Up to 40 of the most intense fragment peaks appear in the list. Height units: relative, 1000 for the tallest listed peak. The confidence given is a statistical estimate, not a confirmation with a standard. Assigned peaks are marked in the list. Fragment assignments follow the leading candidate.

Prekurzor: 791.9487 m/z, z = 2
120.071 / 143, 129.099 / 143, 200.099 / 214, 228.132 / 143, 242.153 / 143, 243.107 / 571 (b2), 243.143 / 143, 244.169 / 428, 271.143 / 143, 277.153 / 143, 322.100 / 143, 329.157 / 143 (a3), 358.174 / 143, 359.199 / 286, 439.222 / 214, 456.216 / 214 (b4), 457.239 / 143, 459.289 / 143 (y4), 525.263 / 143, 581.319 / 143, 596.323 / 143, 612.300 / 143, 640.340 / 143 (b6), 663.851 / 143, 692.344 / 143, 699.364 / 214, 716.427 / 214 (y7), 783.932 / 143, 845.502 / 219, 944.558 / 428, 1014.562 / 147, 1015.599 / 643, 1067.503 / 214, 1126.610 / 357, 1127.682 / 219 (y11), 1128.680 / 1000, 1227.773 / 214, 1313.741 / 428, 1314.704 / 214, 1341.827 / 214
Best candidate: NQNVLAVQSVANVVK
Reliability: probable
Next best: none
Modified residues: none | Precursor mass error: -0.6 ppm | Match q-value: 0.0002 | Measured neutral mass: 1581.883 Da | Stretches of unproven order: N1-Q2, N3-V4, L5-A6, V7-Q8, S9-A11, N12-K15

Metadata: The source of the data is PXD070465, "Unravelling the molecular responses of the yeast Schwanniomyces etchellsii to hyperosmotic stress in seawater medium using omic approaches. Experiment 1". Conditions of this sample: organism: Schwanniomyces etchellsii; strain: CECT 11406; material: yeast cells. Enzyme: trypsin. Acquisition was done on TripleTOF 6600+.